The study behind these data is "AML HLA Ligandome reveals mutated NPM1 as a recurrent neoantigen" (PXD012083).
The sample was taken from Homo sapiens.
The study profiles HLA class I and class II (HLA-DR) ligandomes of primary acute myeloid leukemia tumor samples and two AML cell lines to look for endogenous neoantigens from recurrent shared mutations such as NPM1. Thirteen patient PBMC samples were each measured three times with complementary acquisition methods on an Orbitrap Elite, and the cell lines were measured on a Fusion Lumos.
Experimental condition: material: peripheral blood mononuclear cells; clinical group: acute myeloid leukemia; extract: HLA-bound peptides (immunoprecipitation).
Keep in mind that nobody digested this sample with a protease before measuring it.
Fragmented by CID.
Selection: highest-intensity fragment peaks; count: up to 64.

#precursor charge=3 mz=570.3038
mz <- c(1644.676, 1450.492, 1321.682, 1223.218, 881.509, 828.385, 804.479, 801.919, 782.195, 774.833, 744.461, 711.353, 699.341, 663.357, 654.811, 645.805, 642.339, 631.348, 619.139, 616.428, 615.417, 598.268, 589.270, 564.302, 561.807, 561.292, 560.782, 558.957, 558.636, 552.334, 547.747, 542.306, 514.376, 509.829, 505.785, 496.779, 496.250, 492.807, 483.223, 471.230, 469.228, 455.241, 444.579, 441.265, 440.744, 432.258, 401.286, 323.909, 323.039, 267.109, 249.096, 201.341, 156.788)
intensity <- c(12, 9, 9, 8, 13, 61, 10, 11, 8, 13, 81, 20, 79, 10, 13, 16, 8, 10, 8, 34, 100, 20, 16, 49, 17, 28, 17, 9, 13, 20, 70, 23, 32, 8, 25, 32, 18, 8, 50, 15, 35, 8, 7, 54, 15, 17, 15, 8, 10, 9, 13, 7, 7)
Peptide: REQGVEEHETLLLR (confidence 0.99)
PTMs: none; Chemical formula: C72H121N23O25; Precursor mass error: -0.5 ppm; Explained intensity: 65%; Source protein: Talin-1 (TLN1, Q9Y490); Location: 181-194
Fragment annotation: 401.286 -> y3 | 514.376 -> y4 | 615.417 -> y5 | 744.461 -> y6 | 441.265 -> y7++ | 505.785 -> y8++ | 471.230 -> b4 | 699.341 -> b6 | 828.385 -> b7 | 483.223 -> b8++ | 547.747 -> b9++ | 598.268 -> b10++ | 654.811 -> b11++ | 711.353 -> b12++ | 432.258 -> y7-H2O++ | 496.779 -> y8-H2O++ | 589.270 -> b10-H2O++ | 645.805 -> b11-H2O++ | 564.302 -> p-H2O+++ | 249.096 -> internal-EH-H2O | 267.109 -> internal-EH